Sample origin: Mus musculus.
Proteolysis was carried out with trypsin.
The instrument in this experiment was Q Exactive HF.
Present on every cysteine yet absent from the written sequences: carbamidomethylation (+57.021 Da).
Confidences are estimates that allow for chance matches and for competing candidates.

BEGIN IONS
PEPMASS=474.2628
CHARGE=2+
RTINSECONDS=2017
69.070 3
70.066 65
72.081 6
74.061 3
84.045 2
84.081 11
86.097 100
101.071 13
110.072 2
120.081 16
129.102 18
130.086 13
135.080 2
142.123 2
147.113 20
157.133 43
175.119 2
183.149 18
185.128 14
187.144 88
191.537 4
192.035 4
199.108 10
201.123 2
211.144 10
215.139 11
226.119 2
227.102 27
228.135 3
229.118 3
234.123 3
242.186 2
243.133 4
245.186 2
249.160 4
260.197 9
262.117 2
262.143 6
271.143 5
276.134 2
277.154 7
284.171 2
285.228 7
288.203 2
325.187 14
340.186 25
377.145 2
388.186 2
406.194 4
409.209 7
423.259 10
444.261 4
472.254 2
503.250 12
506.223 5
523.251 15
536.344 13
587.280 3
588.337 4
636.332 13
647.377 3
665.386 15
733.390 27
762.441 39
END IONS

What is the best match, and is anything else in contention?
TLPLNFDK (firm)

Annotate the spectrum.
70.066  imm. P
74.061  a1
84.081  imm. K-NH3
86.097  imm. L/I
120.081  imm. F
129.102  y1-H2O
130.086  y1-NH3
147.113  y1
183.149  int. LP-CO
187.144  a2
211.144  int. LP
215.139  b2
228.135  int. LN
234.123  int. NF-CO
262.117  int. NF
262.143  y2
325.187  int. PLN
377.145  int. NFD
409.209  y3
472.254  int. PLNF
506.223  y4-NH3
523.251  y4
587.280  int. PLNFD
636.332  y5
733.390  y6

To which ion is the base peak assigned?
mz=86.097; ion=imm. L/I; description=the immonium ion of leucine or isoleucine

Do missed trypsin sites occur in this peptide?
Zero missed sites.